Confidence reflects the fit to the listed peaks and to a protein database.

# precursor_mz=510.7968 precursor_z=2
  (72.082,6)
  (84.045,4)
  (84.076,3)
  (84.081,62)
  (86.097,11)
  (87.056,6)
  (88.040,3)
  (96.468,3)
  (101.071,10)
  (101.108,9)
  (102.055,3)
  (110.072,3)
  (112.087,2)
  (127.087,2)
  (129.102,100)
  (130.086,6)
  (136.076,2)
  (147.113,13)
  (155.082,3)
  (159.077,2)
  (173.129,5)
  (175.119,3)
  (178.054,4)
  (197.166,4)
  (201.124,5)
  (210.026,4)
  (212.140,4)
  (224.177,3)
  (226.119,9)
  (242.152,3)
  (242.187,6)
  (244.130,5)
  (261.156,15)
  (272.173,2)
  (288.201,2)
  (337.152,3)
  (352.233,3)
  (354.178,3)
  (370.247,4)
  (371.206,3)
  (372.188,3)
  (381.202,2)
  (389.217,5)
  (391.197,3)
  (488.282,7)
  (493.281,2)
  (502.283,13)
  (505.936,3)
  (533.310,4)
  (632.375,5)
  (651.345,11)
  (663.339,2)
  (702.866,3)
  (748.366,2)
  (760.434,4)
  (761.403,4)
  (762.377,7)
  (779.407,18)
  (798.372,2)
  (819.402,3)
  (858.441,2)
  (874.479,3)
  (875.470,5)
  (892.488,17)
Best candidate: KLQYVQNK
Conf.: 99%
Not ruled out: none found
Calculated mass: 1019.5764 Da
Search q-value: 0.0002
Protein match: sphinganine-1-phosphate aldolase (WBGene00090305, A0A2A6BR12)
Neutral mass: 1019.579 Da
Ions assigned:
  (72.082,6) imm(V)
  (84.045,4) imm(Q-NH3)
  (84.076,3) unknown
  (84.081,62) imm(K-NH3)
  (86.097,11) imm(L/I)
  (87.056,6) imm(N)
  (88.040,3) unknown
  (96.468,3) unknown
  (101.071,10) imm(Q)
  (101.108,9) a1
  (102.055,3) unknown
  (110.072,3) unknown
  (112.087,2) unknown
  (127.087,2) unknown
  (129.102,100) y1-H2O
  (130.086,6) y1-NH3
  (136.076,2) imm(Y)
  (147.113,13) y1
  (155.082,3) unknown
  (159.077,2) unknown
  (173.129,5) unknown
  (175.119,3) unknown
  (178.054,4) unknown
  (197.166,4) unknown
  (201.124,5) unknown
  (210.026,4) unknown
  (212.140,4) unknown
  (224.177,3) b2-H2O
  (226.119,9) unknown
  (242.152,3) unknown
  (242.187,6) b2
  (244.130,5) y2-NH3
  (261.156,15) y2
  (272.173,2) unknown
  (288.201,2) unknown
  (337.152,3) unknown
  (352.233,3) b3-H2O
  (354.178,3) unknown
  (370.247,4) b3
  (371.206,3) y3-H2O
  (372.188,3) y3-NH3
  (381.202,2) unknown
  (389.217,5) y3
  (391.197,3) internal QYV
  (488.282,7) y4
  (493.281,2) unknown
  (502.283,13) parent-NH3++
  (505.936,3) unknown
  (533.310,4) b4
  (632.375,5) b5
  (651.345,11) y5
  (663.339,2) unknown
  (702.866,3) unknown
  (748.366,2) unknown
  (760.434,4) b6
  (761.403,4) unknown
  (762.377,7) y6-NH3
  (779.407,18) y6
  (798.372,2) unknown
  (819.402,3) unknown
  (858.441,2) unknown
  (874.479,3) b7
  (875.470,5) y7-NH3
  (892.488,17) y7

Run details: Organisms in this study: Caenorhabditis briggsae and Pristionchus pacificus. Enzyme: trypsin. How were the spectra acquired? On Q Exactive Plus, using HCD.